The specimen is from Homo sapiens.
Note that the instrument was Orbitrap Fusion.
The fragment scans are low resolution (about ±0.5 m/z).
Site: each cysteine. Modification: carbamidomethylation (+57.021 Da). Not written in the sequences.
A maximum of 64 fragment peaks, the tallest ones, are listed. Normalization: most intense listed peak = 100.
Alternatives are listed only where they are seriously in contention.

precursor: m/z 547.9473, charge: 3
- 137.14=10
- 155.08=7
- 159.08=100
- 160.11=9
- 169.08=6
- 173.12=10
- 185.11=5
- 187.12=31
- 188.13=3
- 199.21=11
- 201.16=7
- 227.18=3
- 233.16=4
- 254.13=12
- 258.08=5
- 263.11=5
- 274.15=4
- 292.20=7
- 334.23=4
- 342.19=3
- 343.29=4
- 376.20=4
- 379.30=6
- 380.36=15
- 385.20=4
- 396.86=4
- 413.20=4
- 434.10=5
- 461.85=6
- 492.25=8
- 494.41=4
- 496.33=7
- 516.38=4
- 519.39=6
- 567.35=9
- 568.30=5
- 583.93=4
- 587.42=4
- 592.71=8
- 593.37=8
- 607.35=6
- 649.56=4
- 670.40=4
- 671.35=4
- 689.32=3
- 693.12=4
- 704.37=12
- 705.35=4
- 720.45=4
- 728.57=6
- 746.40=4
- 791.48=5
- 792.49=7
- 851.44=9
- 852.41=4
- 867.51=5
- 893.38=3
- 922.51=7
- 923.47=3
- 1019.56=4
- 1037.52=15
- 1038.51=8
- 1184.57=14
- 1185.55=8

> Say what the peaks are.
137.14 [y1-H2O], 155.08 [y1], 159.08 [a2], 169.08 [b2-H2O], 173.12 [b4^2], 187.12 [b2], 258.08 [b3], 274.15 [y2-H2O], 292.20 [y2], 461.85 [y8^2], 496.33 [y4], 519.39 [y9^2], 567.35 [y5], 587.42 [b6-H2O], 592.71 [y10^2], 649.56 [y11^2], 704.37 [y6], 705.35 [y6 M+1], 720.45 [b7], 728.57 [y13^2], 791.48 [b8], 851.44 [y7], 852.41 [y7 M+1], 922.51 [y8], 923.47 [y8 M+1], 1037.52 [y9], 1038.51 [y9 M+1], 1184.57 [y10]

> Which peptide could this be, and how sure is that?
SVASLFDAFHAGFHK[Label:13C(6)15N(2)] (confident)

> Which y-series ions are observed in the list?
y1, y2, y4, y5, y6, y7, y8, y9, y10, y11 and y13.

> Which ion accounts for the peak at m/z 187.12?
Peak m/z 187.12 -> b2: the first 2 residues (SV), charge 1+.

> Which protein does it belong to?
Probable E3 ubiquitin-protein ligase HERC4 (HERC4, Q5GLZ8), residues 908 to 922.